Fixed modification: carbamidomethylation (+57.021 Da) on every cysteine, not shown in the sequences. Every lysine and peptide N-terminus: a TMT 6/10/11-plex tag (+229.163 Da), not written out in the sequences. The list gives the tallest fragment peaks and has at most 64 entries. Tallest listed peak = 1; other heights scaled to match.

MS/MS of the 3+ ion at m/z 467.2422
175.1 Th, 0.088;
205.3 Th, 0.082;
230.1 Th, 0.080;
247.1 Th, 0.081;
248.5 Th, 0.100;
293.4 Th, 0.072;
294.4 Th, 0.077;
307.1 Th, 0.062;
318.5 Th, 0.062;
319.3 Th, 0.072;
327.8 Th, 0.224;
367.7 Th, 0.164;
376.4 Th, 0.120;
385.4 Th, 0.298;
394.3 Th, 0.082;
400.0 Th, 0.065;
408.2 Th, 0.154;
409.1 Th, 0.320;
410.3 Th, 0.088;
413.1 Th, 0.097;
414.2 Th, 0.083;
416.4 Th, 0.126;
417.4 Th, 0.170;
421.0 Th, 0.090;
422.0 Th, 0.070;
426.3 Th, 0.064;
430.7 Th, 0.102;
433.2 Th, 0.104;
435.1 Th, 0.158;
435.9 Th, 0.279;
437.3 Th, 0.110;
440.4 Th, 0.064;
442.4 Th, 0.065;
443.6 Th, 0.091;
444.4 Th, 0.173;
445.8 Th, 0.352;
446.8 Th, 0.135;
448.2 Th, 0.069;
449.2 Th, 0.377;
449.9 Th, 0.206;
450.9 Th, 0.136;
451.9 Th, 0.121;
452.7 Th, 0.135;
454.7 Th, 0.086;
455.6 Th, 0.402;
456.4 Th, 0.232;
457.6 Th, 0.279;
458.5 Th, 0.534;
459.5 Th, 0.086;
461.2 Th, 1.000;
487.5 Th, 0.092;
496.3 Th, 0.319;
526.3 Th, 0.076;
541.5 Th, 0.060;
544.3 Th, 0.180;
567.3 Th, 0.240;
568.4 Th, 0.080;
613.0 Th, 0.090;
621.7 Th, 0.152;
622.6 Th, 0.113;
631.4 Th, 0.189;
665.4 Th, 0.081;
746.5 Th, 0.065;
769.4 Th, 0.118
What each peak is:
| m/z | ion |
|---|---|
| 175.1 | y1 +R |
| 409.1 | y3 +PH |
| 205.3 | y3 2+ |
| 567.3 | y5 +AS |
| 327.8 | y6 2+ +S |
| 769.4 | y7 +N(deam) |
| 385.4 | y7 2+ |
| 544.3 | b3 +LNS |
| 631.4 | b4 +S |
| 746.5 | b5 +N(deam) |
| 417.4 | b6 2+ +S |
| 452.7 | b7 2+ +A |
| 526.3 | b3-H2O |
| 496.3 | y4 or b8 2+ |
| 461.2 | prec-H2O 3+ |
| 410.3 | y3 13C |
| 568.4 | y5 13C |
Best hit: LNSSN(deam)SASPHR, 98%
Modifications: deamidation on N5
Elemental formula: C54[13C]4H95N18[15N]O21
Error: -0.5 ppm
Cleavages seen: 7 of 10
Protein match: E3 SUMO-protein ligase RanBP2 (RANBP2, P49792)

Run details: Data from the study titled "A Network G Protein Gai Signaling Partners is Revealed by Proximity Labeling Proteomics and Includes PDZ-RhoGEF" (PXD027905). Biological source: Homo sapiens. Enzymatic digestion was performed using trypsin. Tandem mass spectra were obtained on Orbitrap Fusion by means of CID fragmentation. Fragment m/z values are accurate only to about 0.5.